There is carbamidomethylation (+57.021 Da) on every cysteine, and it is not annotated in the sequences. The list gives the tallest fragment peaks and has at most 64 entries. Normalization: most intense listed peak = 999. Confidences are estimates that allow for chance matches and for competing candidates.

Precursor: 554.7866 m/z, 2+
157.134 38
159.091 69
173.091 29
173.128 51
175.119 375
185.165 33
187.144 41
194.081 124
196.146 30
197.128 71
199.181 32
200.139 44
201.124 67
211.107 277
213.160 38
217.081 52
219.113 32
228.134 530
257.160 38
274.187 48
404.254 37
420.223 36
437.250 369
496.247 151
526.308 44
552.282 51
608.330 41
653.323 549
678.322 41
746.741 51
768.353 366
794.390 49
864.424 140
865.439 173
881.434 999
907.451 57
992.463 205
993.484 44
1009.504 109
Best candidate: VQLDTDYVR [0.99]
Formula: C48H77N13O17
Error: +2.4 ppm
Explained intensity: 76%
Bond coverage: 8 of 8
Order not fixed by the main ion series: none
Annotated peaks:
ion	m/z
y1	175.119
y2	274.187
y3	437.250
y4	552.282
y5	653.323
y6	768.353
y7	881.434
y8	1009.504
b2	228.134
y2-NH3	257.160
y3-NH3	420.223
y8-NH3	992.463
y8-H2O^2+	496.247
b2-NH3	211.107
a2	200.139
int DT	217.081

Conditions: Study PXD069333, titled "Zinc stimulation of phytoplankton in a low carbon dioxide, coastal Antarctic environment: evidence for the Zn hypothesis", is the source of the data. Proteins were digested with trypsin. Source instrument: Orbitrap Fusion.